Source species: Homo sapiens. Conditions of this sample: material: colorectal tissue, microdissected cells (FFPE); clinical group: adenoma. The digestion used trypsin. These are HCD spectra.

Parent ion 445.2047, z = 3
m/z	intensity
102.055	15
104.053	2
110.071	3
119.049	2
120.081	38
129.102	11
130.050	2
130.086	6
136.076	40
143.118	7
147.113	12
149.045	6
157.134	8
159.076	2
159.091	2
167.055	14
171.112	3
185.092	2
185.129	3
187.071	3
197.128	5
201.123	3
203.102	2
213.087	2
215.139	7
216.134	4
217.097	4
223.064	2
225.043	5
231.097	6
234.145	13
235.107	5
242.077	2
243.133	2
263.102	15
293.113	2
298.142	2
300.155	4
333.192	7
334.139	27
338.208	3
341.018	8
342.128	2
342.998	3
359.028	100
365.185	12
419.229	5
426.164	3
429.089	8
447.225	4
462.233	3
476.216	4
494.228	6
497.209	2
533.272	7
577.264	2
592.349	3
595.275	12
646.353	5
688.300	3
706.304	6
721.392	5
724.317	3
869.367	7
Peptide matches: {"FDAIYETEMSK": 0.99}
Mods: none
Chemical formula: C59H88N12O21S
Calculated monoisotopic mass: 1332.5908 Da
Bonds covered: 9 of 10
From protein: Sulfotransferase 1B1 (SULT1B1, O43704)
Position in protein: 277-287
Organism: Homo sapiens
Neutral mass: 1332.592 Da
Order taken from the database: F1-D2
Peak identities: 147.113 y1+; 234.145 y2+; 365.185 y3+; 494.228 y4+; 595.275 y5+; 298.142 y5++; 724.317 y6+; 263.102 b2+; 334.139 b3+; 447.225 b4+; 129.102 y1-H2O+; 130.086 y1-NH3+; 216.134 y2-H2O+; 476.216 y4-H2O+; 577.264 y5-H2O+; 706.304 y6-H2O+; 869.367 y7-H2O+; 235.107 a2+; 419.229 a4+; 157.134 AI-CO internal; 159.076 DA-CO internal; 185.129 AI internal; 187.071 DA internal; 203.102 ET-CO internal; 213.087 ET-H2O internal; 231.097 ET internal; 293.113 YE internal; 300.155 DAI internal; 102.055 imm. E; 104.053 imm. M; 120.081 imm. F; 136.076 imm. Y